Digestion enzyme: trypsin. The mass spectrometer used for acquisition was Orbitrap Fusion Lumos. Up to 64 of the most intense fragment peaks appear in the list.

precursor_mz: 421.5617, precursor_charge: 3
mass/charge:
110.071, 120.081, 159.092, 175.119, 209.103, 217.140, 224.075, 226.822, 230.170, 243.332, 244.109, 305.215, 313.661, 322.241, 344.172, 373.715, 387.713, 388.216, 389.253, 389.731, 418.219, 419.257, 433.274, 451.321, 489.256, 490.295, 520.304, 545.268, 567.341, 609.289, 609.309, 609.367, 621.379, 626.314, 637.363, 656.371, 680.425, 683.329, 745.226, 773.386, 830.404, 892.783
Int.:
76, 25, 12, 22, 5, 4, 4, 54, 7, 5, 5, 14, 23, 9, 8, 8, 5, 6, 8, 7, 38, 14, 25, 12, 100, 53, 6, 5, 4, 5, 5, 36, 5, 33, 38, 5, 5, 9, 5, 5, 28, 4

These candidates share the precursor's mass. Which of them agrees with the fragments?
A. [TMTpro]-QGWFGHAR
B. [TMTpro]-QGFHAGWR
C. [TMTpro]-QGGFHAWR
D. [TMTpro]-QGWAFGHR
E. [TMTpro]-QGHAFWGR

[TMTpro]-QGFHAGWR, labeled B. The number of matched b and y ions is 5 for A, 11 for B, 5 for C, 5 for D and 6 for E.

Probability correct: 99%
Annotation: 110.071 is imm H, 120.081 is imm F, 159.092 is imm W, 175.119 is y1, 209.103 is internal HA, 244.109 is internal GW, 305.215 is intact tag, 313.661 is y5++, 344.172 is y2-NH3, 387.713 is b4++, 418.219 is y3, 433.274 is b1, 489.256 is y4, 490.295 is b2, 609.289 is y5-NH3, 609.367 is a3, 626.314 is y5, 637.363 is b3, 773.386 is y6, 830.404 is y7